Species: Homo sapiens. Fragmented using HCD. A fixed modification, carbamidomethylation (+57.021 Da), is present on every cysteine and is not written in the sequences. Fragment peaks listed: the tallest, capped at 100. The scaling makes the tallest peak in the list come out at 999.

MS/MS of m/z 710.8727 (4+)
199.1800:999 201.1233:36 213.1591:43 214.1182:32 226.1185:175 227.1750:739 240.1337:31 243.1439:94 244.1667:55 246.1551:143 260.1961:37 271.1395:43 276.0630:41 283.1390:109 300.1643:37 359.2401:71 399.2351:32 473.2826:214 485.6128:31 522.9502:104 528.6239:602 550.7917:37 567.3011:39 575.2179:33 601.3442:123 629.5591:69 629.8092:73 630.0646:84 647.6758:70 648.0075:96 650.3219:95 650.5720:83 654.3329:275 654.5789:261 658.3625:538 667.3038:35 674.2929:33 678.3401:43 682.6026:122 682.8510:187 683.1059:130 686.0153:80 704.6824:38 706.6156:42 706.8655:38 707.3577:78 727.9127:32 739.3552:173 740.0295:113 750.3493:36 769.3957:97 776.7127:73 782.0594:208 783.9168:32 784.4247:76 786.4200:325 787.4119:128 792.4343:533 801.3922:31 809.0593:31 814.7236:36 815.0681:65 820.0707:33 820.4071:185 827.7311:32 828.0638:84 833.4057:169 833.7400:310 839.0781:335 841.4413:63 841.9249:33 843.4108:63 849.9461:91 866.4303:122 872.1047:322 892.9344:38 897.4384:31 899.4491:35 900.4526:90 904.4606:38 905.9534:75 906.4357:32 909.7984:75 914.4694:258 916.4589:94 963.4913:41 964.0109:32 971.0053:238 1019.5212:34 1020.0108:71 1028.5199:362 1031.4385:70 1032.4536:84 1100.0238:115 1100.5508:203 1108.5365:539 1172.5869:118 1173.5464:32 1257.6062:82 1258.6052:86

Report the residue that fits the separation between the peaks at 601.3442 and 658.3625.
Difference 57.0183, in line with glycine (G) (residue mass 57.0215).

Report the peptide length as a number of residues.
It contains 25 residues.

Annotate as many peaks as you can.
y2+ at 246.1551, y3+ at 359.2401, y4+ at 473.2826, y5+ at 601.3442, y6+ at 658.3625, y7+ at 786.4200, y10++ at 550.7917, y13++ at 727.9127, y13+++ at 485.6128, y14++ at 792.4343, y14+++ at 528.6239, y15++ at 849.9461, y16++ at 914.4694, y17++ at 971.0053, y17+++ at 647.6758, y18++ at 1028.5199, y18+++ at 686.0153, y19++ at 1108.5365, y19+++ at 739.3552, y20++ at 1172.5869, y20+++ at 782.0594, y21+++ at 820.0707, y22+++ at 839.0781, y22++++ at 629.5591, y23+++ at 872.1047, y23++++ at 654.3329, y24+++ at 909.7984, y24++++ at 682.6026, b2+ at 227.1750, b8+ at 900.4526, b11+ at 1257.6062, b16++ at 899.4491, y7-NH3+ at 769.3957, y14-NH3++ at 783.9168, y15-NH3++ at 841.4413, y16-NH3++ at 905.9534, y18-NH3++ at 1020.0108, y19-NH3++ at 1100.0238, b18-NH3++ at 1019.5212, a2+ at 199.1800, prec-NH3++++ at 706.6156, int. LV at 213.1591, int. NK at 243.1439, int. VGN at 271.1395, int. CD at 276.0630, int. GNK at 300.1643, int. VGNK at 399.2351, y22++++ M+1 at 629.8092, y22++++ M+2 at 630.0646, y17+++ M+1 at 648.0075, y23++++ M+1 at 654.5789, y24++++ M+1 at 682.8510, y24++++ M+2 at 683.1059, prec-NH3++++ M+1 at 706.8655, b11+ M+1 at 1258.6052

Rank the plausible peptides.
ILVGNKCDLEDERVVGKEQGQNLAR
Match confidence: 99%
Lower-ranked matches: none in contention